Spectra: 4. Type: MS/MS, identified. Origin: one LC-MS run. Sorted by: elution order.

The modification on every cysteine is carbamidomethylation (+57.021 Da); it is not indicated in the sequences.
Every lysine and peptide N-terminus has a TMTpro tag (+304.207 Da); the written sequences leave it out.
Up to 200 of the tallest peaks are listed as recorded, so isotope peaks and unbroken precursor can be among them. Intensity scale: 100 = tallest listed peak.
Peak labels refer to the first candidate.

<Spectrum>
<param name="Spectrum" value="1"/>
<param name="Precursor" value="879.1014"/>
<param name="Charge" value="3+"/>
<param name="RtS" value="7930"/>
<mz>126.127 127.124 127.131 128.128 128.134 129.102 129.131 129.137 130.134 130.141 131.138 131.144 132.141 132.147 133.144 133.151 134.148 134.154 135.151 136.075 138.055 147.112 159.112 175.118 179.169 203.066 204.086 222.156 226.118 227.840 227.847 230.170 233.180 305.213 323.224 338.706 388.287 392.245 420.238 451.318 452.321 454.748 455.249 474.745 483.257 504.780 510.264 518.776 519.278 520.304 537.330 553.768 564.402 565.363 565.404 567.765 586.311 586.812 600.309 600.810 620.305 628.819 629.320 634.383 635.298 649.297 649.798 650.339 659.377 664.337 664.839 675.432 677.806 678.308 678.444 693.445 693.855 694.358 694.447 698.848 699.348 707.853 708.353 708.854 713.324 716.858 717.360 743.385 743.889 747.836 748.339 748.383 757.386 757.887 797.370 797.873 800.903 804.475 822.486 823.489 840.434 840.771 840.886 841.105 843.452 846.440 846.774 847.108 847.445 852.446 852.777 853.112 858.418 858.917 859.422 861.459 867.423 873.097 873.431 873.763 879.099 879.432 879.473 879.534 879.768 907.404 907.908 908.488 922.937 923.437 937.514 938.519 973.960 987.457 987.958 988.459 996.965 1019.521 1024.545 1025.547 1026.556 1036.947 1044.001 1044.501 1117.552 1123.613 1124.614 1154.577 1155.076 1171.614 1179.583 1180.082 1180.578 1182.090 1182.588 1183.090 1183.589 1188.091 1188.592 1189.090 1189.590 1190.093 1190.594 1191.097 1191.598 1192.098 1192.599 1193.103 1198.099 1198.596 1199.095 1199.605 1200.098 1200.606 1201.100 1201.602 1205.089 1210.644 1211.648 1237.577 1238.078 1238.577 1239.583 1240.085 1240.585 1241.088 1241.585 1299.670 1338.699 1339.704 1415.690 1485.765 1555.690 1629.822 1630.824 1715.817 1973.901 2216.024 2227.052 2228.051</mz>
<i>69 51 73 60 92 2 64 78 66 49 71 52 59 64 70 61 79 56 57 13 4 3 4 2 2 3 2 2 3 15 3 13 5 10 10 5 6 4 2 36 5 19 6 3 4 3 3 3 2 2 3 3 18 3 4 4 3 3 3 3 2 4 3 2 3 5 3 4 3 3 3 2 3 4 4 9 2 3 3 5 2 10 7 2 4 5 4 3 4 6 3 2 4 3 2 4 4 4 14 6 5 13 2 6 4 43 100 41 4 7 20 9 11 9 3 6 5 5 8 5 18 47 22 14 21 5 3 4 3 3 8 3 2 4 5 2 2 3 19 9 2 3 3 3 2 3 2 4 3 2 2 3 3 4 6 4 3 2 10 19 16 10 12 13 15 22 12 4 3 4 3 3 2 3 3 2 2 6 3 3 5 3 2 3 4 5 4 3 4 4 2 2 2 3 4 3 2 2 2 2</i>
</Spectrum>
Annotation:
- 451.32: y1 +K
- 564.40: y2 +L
- 693.45: y3 +E
- 822.49: y4 +E
- 937.51: y5 +D
- 1024.55: y6 +S
- 1123.61: y7 +V
- 1210.64: y8 +S
- 1338.70: y10 +GA
- 1629.82: y13 +GAY
- 392.25: b1 +S
- 520.30: b2 +Q
- 338.71: b3 2+ +R
- 420.24: b4 2+ +Y
- 567.77: b7 2+ +S[Phospho]GA
- 649.30: b8 2+ +Y
- 677.81: b9 2+ +G
- 713.32: b10 2+ +A
- 907.40: b14 2+
- 675.43: y3-H2O
- 804.48: y4-H2O
- 659.38: b3-NH3
- 908.49: b5-H3PO4
- 454.75: b5-H3PO4 2+
- 483.26: b6-H3PO4 2+
- 518.78: b7-H3PO4 2+
- 600.31: b8-H3PO4 2+
- 628.82: b9-H3PO4 2+
- 664.34: b10-H3PO4 2+
- 707.85: b11-H3PO4 2+
- 747.84: b11-H2O 2+
- 757.39: b12-H3PO4 2+
- 797.37: b12-H2O 2+
- 800.90: b13-H3PO4 2+
- 840.89: b13-H2O 2+
- 1715.82: b14-H3PO4
- 858.42: b14-H3PO4 2+
- 922.94: b15-H3PO4 2+
- 1973.90: b16-H3PO4
- 987.46: b16-H3PO4 2+
- 1044.00: b17-H3PO4 2+
- 846.44: prec-H3PO4 3+
- 873.10: prec-H2O 3+
- 879.10: prec 3+
- 203.07: internal SD
- 136.08: imm. Y
- 305.21: whole tag
- 126.13: reporter ion
- 127.12: reporter ion
- 127.13: reporter ion
- 128.13: reporter ion
- 128.13: reporter ion
- 129.13: reporter ion
- 129.14: reporter ion
- 130.13: reporter ion
- 130.14: reporter ion
- 131.14: reporter ion
- 131.14: reporter ion
- 132.14: reporter ion
- 132.15: reporter ion
- 133.14: reporter ion
- 133.15: reporter ion
- 134.15: reporter ion
- 134.15: reporter ion
- 135.15: reporter ion
- 452.32: y1 isotope
- 455.25: b5-H3PO4 2+ isotope
- 519.28: b7-H3PO4 2+ isotope
- 565.40: y2 isotope
- 600.81: b8-H3PO4 2+ isotope
- 629.32: b9-H3PO4 2+ isotope
- 649.80: b8 2+ isotope
- 664.84: b10-H3PO4 2+ isotope
- 678.31: b9 2+ isotope
- 694.45: y3 isotope
- 708.35: b11-H3PO4 2+ isotope
- 708.85: b11-H3PO4 2+ 2nd isotope
- 748.34: b11-H2O 2+ isotope
- 757.89: b12-H3PO4 2+ isotope
- 797.87: b12-H2O 2+ isotope
- 823.49: y4 isotope
- 846.77: prec-H3PO4 3+ isotope
- 847.11: prec-H3PO4 3+ 2nd isotope
- 847.45: prec-H3PO4 3+ 3rd isotope
- 858.92: b14-H3PO4 2+ isotope
- 859.42: b14-H3PO4 2+ 2nd isotope
- 873.43: prec-H2O 3+ isotope
- 873.76: prec-H2O 3+ 2nd isotope
- 879.43: prec 3+ isotope
- 879.77: prec 3+ 2nd isotope
- 907.91: b14 2+ isotope
- 923.44: b15-H3PO4 2+ isotope
- 938.52: y5 isotope
- 987.96: b16-H3PO4 2+ isotope
- 988.46: b16-H3PO4 2+ 2nd isotope
- 1025.55: y6 isotope
- 1026.56: y6 2nd isotope
- 1044.50: b17-H3PO4 2+ isotope
- 1124.61: y7 isotope
- 1211.65: y8 isotope
- 1339.70: y10 isotope
- 1630.82: y13 isotope
Peptide call: SQRYS[Phospho]GAYGASVSDEELK
Confidence in the match: 99%

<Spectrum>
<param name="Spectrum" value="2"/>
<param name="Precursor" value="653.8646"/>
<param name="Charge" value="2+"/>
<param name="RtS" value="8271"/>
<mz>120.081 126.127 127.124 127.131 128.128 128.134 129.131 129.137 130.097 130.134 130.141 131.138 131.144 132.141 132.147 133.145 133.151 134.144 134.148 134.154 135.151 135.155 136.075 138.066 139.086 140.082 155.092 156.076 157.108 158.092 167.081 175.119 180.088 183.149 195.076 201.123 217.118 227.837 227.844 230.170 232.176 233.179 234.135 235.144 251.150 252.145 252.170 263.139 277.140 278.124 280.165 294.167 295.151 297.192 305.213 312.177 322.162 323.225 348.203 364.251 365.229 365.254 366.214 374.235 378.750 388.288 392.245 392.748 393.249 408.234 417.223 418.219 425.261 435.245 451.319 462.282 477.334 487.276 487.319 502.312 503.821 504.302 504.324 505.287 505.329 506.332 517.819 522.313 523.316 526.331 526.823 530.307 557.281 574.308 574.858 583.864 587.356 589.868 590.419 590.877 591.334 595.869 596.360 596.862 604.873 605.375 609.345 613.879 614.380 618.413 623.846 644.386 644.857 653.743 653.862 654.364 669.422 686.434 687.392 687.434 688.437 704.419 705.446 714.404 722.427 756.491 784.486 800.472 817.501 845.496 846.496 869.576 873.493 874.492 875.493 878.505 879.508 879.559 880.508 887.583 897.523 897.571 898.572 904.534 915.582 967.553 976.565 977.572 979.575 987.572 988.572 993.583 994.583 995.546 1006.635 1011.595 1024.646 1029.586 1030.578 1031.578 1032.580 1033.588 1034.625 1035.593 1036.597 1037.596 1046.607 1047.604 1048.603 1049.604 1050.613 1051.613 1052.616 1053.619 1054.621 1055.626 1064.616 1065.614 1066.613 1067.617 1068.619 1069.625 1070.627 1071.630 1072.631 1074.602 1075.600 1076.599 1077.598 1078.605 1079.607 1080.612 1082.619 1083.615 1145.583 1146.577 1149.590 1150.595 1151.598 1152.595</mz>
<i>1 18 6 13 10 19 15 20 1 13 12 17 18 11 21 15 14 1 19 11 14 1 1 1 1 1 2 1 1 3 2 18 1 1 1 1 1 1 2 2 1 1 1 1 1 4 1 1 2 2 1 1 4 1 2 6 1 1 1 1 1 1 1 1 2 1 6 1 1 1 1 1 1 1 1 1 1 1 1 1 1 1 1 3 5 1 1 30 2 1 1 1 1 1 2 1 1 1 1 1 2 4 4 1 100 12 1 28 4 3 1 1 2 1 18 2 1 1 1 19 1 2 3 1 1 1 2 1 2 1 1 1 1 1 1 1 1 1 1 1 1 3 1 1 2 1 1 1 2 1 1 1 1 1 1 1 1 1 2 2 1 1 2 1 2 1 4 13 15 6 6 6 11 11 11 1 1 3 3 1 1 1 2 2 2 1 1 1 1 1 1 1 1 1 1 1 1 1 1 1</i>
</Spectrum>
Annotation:
- 175.12: y1 +R
- 312.18: y2 +H
- 425.26: y3 +L
- 522.31: y4 +P
- 392.25: b1 +S
- 505.33: b2 +L
- 618.41: b3 +L
- 995.55: b6 +S[Phospho]PL
- 157.11: y1-H2O
- 158.09: y1-NH3
- 294.17: y2-H2O
- 295.15: y2-NH3
- 408.23: y3-NH3
- 504.30: y4-H2O
- 505.29: y4-NH3
- 591.33: y5-H3PO4
- 704.42: y6-H3PO4
- 817.50: y7-H3PO4
- 487.32: b2-H2O
- 687.43: b4-H3PO4
- 784.49: b5-H3PO4
- 897.57: b6-H3PO4
- 1034.63: b7-H3PO4
- 517.82: b7-H3PO4 2+
- 364.25: a1
- 477.33: a2
- 590.42: a3
- 967.55: a6
- 604.87: prec-H3PO4 2+
- 644.86: prec-H2O 2+
- 653.86: prec 2+
- 251.15: internal LH
- 348.20: internal PLH
- 305.21: whole tag
- 126.13: reporter ion
- 127.12: reporter ion
- 127.13: reporter ion
- 128.13: reporter ion
- 128.13: reporter ion
- 129.13: reporter ion
- 129.14: reporter ion
- 130.13: reporter ion
- 130.14: reporter ion
- 131.14: reporter ion
- 131.14: reporter ion
- 132.14: reporter ion
- 132.15: reporter ion
- 133.15: reporter ion
- 133.15: reporter ion
- 134.14: reporter ion
- 134.15: reporter ion
- 134.15: reporter ion
- 135.15: reporter ion
- 135.16: reporter ion
- 365.25: a1 isotope
- 393.25: b1 isotope
- 506.33: b2 isotope
- 523.32: y4 isotope
- 605.38: prec-H3PO4 2+ isotope
- 654.36: prec 2+ isotope
- 688.44: b4-H3PO4 isotope
- 898.57: b6-H3PO4 isotope
Peptide call: SLLS[Phospho]PLHR
Confidence in the match: 99%

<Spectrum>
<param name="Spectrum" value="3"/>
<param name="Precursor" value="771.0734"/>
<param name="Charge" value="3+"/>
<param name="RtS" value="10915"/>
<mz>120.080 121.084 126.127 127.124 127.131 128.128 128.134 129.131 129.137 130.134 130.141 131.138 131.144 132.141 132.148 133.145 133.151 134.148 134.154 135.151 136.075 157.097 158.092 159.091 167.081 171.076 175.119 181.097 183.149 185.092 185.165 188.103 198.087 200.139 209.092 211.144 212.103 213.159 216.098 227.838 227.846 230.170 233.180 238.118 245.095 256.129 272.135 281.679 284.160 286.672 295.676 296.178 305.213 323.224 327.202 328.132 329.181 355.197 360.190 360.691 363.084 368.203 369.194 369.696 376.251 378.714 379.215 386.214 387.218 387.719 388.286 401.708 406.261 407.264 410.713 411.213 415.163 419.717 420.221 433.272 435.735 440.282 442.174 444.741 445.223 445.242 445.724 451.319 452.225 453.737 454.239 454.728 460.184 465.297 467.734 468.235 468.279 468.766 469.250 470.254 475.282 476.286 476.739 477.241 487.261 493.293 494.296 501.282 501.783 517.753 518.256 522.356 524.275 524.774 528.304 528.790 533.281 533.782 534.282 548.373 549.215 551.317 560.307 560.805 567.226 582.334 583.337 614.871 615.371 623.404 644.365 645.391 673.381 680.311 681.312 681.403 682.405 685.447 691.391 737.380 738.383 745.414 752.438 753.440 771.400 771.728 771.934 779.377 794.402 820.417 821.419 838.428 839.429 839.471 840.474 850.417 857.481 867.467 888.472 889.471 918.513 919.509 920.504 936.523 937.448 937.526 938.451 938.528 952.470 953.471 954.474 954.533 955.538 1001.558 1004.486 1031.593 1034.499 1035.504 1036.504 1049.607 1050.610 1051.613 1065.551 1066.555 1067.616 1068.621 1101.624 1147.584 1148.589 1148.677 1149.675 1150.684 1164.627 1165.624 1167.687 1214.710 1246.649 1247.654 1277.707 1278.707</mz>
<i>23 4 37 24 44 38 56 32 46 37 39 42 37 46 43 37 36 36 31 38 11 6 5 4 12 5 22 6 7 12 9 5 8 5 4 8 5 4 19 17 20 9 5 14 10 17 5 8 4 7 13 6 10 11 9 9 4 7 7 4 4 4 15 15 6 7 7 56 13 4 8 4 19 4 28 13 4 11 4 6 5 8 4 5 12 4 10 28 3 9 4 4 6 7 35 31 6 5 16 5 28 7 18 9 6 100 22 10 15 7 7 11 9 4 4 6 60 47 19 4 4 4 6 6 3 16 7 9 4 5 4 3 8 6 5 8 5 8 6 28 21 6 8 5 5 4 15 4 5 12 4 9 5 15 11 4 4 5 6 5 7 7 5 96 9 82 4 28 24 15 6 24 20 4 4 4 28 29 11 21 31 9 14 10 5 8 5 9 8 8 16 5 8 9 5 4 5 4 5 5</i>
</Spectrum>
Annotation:
- 175.12: y1 +R
- 386.21: y3 +PN
- 567.23: y4 +T[Phospho]
- 680.31: y5 +L
- 779.38: y6 +V
- 850.42: y7 +A
- 937.45: y8 +S
- 1034.50: y9 +P
- 517.75: y9 2+
- 1147.58: y10 +L
- 1246.65: y11 +V
- 406.26: b1 +T
- 493.29: b2 +S
- 737.38: b4 +PM[Oxidation]
- 838.43: b5 +T
- 952.47: b6 +N
- 1065.55: b7 +L
- 1164.63: b8 +V
- 1277.71: b9 +L
- 158.09: y1-NH3
- 272.14: y2-NH3
- 368.20: y3-H2O
- 469.25: y4-H3PO4
- 549.22: y4-H2O
- 582.33: y5-H3PO4
- 681.40: y6-H3PO4
- 752.44: y7-H3PO4
- 839.47: y8-H3PO4
- 936.52: y9-H3PO4
- 468.77: y9-H3PO4 2+
- 1049.61: y10-H3PO4
- 1148.68: y11-H3PO4
- 475.28: b2-H2O
- 673.38: b4-CH4SO
- 820.42: b5-H2O
- 888.47: b6-CH4SO
- 1001.56: b7-CH4SO
- 465.30: a2
- 157.10: internal SP-CO
- 167.08: internal SP-H2O
- 183.15: internal LP-CO
- 185.09: internal SP
- 185.17: internal LV-CO
- 188.10: internal TN-CO
- 198.09: internal TN-H2O
- 211.14: internal LP
- 212.10: internal PN
- 213.16: internal LV
- 216.10: internal TN
- 238.12: internal PSA-H2O
- 245.10: internal PM[Oxidation]
- 256.13: internal PSA
- 327.20: internal NLV
- 329.18: internal TNL
- 355.20: internal PSAV
- 440.28: internal NLVL
- 460.18: internal PM[Oxidation]TN
- 468.28: internal PSAVL
- 305.21: whole tag
- 126.13: reporter ion
- 127.12: reporter ion
- 127.13: reporter ion
- 128.13: reporter ion
- 128.13: reporter ion
- 129.13: reporter ion
- 129.14: reporter ion
- 130.13: reporter ion
- 130.14: reporter ion
- 131.14: reporter ion
- 131.14: reporter ion
- 132.14: reporter ion
- 132.15: reporter ion
- 133.15: reporter ion
- 133.15: reporter ion
- 134.15: reporter ion
- 134.15: reporter ion
- 135.15: reporter ion
- 387.22: y3 isotope
- 407.26: b1 isotope
- 470.25: y4-H3PO4 isotope
- 476.29: b2-H2O isotope
- 494.30: b2 isotope
- 518.26: y9 2+ isotope
- 583.34: y5-H3PO4 isotope
- 681.31: y5 isotope
- 682.41: y6-H3PO4 isotope
- 738.38: b4 isotope
- 753.44: y7-H3PO4 isotope
- 821.42: b5-H2O isotope
- 839.43: b5 isotope
- 840.47: y8-H3PO4 isotope
- 889.47: b6-CH4SO isotope
- 937.53: y9-H3PO4 isotope
- 938.45: y8 isotope
- 938.53: y9-H3PO4 2nd isotope
- 953.47: b6 isotope
- 954.47: b6 2nd isotope
- 1035.50: y9 isotope
- 1036.50: y9 2nd isotope
- 1066.56: b7 isotope
- 1148.59: y10 isotope
- 1165.62: b8 isotope
- 1247.65: y11 isotope
- 1278.71: b9 isotope
Peptide call: TSPM[Oxidation]TNLVLPSAVLT[Phospho]PNR
Confidence in the match: 99%

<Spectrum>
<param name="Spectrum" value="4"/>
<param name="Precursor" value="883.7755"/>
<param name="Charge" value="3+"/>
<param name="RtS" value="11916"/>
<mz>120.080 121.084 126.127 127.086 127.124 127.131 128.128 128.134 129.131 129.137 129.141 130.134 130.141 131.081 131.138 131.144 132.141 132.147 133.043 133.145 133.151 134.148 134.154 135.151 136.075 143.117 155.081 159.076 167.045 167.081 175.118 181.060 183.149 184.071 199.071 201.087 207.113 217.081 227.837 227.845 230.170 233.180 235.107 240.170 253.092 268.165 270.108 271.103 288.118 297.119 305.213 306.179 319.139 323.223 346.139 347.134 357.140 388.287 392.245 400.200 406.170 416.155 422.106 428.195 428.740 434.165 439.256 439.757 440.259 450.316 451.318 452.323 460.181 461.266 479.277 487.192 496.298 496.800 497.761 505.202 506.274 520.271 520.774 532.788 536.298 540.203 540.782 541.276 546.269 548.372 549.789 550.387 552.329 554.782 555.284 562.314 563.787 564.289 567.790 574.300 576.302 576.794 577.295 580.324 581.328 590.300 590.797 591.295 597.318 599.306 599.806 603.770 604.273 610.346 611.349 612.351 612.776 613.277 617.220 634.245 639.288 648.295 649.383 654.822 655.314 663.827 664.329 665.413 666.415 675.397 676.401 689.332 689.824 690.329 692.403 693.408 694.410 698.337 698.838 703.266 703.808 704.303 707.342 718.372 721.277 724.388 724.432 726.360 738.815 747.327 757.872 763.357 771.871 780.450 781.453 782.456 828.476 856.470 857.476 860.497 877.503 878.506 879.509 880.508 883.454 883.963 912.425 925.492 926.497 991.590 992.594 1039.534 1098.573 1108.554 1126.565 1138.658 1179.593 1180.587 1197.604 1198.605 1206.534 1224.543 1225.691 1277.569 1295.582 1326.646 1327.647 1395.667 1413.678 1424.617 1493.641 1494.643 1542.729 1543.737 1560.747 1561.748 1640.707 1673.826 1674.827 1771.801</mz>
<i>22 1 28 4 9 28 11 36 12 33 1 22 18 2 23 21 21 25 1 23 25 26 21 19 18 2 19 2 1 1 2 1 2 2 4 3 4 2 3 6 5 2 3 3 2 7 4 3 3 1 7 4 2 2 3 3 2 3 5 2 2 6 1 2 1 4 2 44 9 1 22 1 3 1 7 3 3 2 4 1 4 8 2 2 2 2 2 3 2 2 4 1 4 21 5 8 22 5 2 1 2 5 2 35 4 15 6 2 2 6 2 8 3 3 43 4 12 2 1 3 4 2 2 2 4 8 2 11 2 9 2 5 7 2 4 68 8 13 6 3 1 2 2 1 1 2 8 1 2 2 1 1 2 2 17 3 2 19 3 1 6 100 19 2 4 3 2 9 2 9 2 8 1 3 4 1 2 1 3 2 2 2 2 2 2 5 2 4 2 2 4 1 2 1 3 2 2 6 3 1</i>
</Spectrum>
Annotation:
- 451.32: y1 +K
- 611.35: y2 +C
- 306.18: y2 2+
- 724.43: y3 +I
- 781.45: y4 +G
- 878.51: y5 +P
- 439.76: y5 2+
- 991.59: y6 +L
- 496.30: y6 2+
- 1138.66: y7 +F
- 1225.69: y8 +S
- 392.25: b1 +S
- 479.28: b2 +S
- 580.32: b3 +T
- 693.41: b4 +I
- 856.47: b5 +Y
- 1224.54: b8 +S[Phospho]NS
- 1295.58: b9 +A
- 1424.62: b10 +E
- 1771.80: b13 +SFL
- 461.27: b2-H2O
- 562.31: b3-H2O
- 675.40: b4-H2O
- 925.49: b6-H3PO4
- 1039.53: b7-H3PO4
- 1126.57: b8-H3PO4
- 1206.53: b8-H2O
- 1197.60: b9-H3PO4
- 1277.57: b9-H2O
- 1326.65: b10-H3PO4
- 1413.68: b11-H3PO4
- 1493.64: b11-H2O
- 1560.75: b12-H3PO4
- 1640.71: b12-H2O
- 1673.83: b13-H3PO4
- 552.33: a3
- 665.41: a4
- 828.48: a5
- 127.09: internal PG-CO
- 131.08: internal SA-CO
- 155.08: internal PG
- 159.08: internal SA
- 199.07: internal ES-H2O
- 201.09: internal AE
- 207.11: internal SF-CO
- 217.08: internal ES
- 235.11: internal SF
- 268.17: internal LPG
- 270.11: internal SAE-H2O
- 288.12: internal SAE
- 428.20: internal PGIC
- 120.08: imm. F
- 133.04: imm. C(cam)
- 136.08: imm. Y
- 305.21: whole tag
- 126.13: reporter ion
- 127.12: reporter ion
- 127.13: reporter ion
- 128.13: reporter ion
- 128.13: reporter ion
- 129.13: reporter ion
- 129.14: reporter ion
- 129.14: reporter ion
- 130.13: reporter ion
- 130.14: reporter ion
- 131.14: reporter ion
- 131.14: reporter ion
- 132.14: reporter ion
- 132.15: reporter ion
- 133.15: reporter ion
- 133.15: reporter ion
- 134.15: reporter ion
- 134.15: reporter ion
- 135.15: reporter ion
- 121.08: imm. F isotope
- 440.26: y5 2+ isotope
- 452.32: y1 isotope
- 496.80: y6 2+ isotope
- 581.33: b3 isotope
- 612.35: y2 isotope
- 666.42: a4 isotope
- 676.40: b4-H2O isotope
- 694.41: b4 isotope
- 782.46: y4 isotope
- 857.48: b5 isotope
- 879.51: y5 isotope
- 880.51: y5 2nd isotope
- 926.50: b6-H3PO4 isotope
- 992.59: y6 isotope
- 1198.61: b9-H3PO4 isotope
- 1327.65: b10-H3PO4 isotope
- 1494.64: b11-H2O isotope
- 1561.75: b12-H3PO4 isotope
- 1674.83: b13-H3PO4 isotope
Peptide call: SSTIYS[Phospho]NSAESFLPGICK
Confidence in the match: 99%

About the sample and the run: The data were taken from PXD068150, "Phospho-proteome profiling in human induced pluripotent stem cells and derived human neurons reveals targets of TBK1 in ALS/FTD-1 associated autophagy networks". The sample analysed here came from Homo sapiens. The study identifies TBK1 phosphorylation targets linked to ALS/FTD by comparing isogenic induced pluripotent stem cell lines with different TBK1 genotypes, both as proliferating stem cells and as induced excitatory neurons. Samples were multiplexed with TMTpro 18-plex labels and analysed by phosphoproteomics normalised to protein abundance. Conditions of this sample: method: TMTpro 18-plex, Orbitrap HCD MS2. The protein sample was treated with trypsin for digestion. Fragmentation | HCD.